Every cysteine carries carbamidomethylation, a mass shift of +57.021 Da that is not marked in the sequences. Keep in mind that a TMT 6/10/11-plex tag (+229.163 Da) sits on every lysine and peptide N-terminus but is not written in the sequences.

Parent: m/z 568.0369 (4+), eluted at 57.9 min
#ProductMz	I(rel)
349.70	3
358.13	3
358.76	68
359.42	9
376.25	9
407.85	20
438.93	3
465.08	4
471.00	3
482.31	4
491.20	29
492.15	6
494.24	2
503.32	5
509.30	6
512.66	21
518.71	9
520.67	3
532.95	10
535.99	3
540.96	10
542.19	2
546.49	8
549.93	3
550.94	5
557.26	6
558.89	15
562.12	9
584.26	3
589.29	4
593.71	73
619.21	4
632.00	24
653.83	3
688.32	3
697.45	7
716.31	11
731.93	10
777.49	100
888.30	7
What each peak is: 358.76 y5^2+, 376.25 y1, 482.31 y7^2+, 491.20 y2, 492.15 y2 isotope, 518.71 b10^3+, 562.12 y3, 593.71 b13^3+, 619.21 y4, 632.00 b14^3+, 653.83 b8^2+, 697.45 b9^2+, 716.31 y5, 777.49 b10^2+
Proposed sequence: RCHEFVTFSCPGADK, probability 0.99
Formula: C93[13C]8H155N25[15N]2O28S2; Share of listed intensity explained: 67%

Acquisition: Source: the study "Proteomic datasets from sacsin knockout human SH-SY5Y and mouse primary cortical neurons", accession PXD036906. Organism: Mus musculus. Proteins were proteolysed with trypsin. The peptide ions were fragmented by CID. Fragment m/z values are accurate only to about 0.5.